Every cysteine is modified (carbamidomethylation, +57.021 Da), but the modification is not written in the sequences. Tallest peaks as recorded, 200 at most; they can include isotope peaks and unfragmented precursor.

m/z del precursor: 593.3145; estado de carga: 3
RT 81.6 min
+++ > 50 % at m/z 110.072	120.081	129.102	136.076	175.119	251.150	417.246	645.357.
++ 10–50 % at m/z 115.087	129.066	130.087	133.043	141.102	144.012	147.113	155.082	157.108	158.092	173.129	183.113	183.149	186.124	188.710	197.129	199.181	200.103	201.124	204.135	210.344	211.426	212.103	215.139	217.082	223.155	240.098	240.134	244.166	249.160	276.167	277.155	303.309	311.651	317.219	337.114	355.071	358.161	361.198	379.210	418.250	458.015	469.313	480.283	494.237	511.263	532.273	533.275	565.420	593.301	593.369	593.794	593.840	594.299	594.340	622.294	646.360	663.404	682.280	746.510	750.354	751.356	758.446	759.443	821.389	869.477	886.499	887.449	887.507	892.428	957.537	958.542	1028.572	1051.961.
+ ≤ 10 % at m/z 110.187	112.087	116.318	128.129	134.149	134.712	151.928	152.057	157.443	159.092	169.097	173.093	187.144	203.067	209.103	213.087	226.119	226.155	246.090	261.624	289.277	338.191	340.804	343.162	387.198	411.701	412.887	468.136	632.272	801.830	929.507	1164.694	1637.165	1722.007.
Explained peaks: imm. H 110.072, imm. R-NH3 112.087, y1-H2O 157.108, y1-NH3 158.092, y1 175.119, a2 223.155, b2 251.150, b5++ 311.651, internal DLE 358.161, b3-H2O 361.198, b3 379.210, y3 417.246, y3 13C 418.250, b4 494.237, y4 532.273, y4 13C 533.275, a5 594.299, b5 622.294, y5 645.357, y5 13C 646.360, b6 750.354, b6 13C 751.356, y6 758.446, y6 13C 759.443, b7 821.389, y7-NH3 869.477, y7 886.499, y7 13C 887.507, b8 892.428, y8 957.537, y8 13C 958.542, y9 1028.572
First choice: HLQDQQAAQILDLER (0.99)
PTMs: none | Elemental formula: C75H124N24O26 | Calculated mass: 1776.9119 Da | Intensity explained: 39% | Bond coverage: 12 of 14 | Taxon: Mus musculus | Precursor neutral mass: 1776.922 Da | Stretches of unproven order: H1-L2, L13-E14

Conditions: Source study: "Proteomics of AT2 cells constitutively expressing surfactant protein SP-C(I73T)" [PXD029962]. Biological source: Mus musculus. Sample details: strain: C57BL/6J; material: isolated lung alveolar type 2 cells; genotype: Sftpc I73T knock-in (I73T/CreERT). The protease used was trypsin. MS/MS on Q Exactive HF, fragmentation by HCD.